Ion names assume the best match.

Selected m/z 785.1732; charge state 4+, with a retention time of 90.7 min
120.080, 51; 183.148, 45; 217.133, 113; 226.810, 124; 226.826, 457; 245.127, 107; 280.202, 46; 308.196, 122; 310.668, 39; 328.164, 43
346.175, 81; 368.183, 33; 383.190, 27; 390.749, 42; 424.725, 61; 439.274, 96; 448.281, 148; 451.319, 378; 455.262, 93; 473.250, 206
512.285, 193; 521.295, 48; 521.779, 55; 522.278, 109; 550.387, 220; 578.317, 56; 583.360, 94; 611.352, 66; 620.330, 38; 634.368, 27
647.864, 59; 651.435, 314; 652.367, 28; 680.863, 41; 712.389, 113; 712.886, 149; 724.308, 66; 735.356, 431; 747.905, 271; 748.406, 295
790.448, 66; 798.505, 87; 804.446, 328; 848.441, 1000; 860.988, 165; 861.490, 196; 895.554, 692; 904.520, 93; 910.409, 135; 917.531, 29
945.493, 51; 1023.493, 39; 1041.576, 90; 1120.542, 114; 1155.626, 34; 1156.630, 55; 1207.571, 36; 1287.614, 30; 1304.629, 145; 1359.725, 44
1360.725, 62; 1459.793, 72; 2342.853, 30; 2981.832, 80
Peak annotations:
mz,ion
724.31,y6
910.41,y8 +SV
1023.49,y9 +I
1120.54,y10 +P
1207.57,y11 +S
1304.63,y12 +P
904.52,b5
1041.58,b6 +H
521.30,b6^2+
647.86,b9^2+ +PGV
712.39,b10^2+ +E
747.91,b11^2+ +A
804.45,b12^2+ +L
860.99,b13^2+ +L
917.53,b14^2+ +L
1287.61,y12-NH3
512.29,b6-H2O^2+
383.19,PGVE internal
712.89,b10^2+ 13C
748.41,b11^2+ 13C
861.49,b13^2+ 13C
Proposed peptide: (tmtpro)-VQQMIHPGVEALLLPSPISVEMSAMR
Probability correct: 99%
Elemental formula: C132[13C]7H234N34[15N]2O39S3; Error: -4.3 ppm; Share of listed intensity explained: 30%; Bond coverage: 13 of 25; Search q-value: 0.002; Order not shown by the fragments: V1-I5, P7-V9, S19-V20, E21-R26
Further peaks fit a co-eluting peptide: (tmtpro)-NNSDLPPLFGVPFTVK(tmtpro), charge 3, m/z 785.12; its peaks: y1 451.32, y2 550.39, b3 620.33, y3 651.44, b4 735.36, y4 798.51, b5 848.44, y5 895.55, b6 945.49, b8 1155.63, b10 1359.73

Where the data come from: Proteins were proteolysed with trypsin. Acquisition instrument: Orbitrap Fusion Lumos.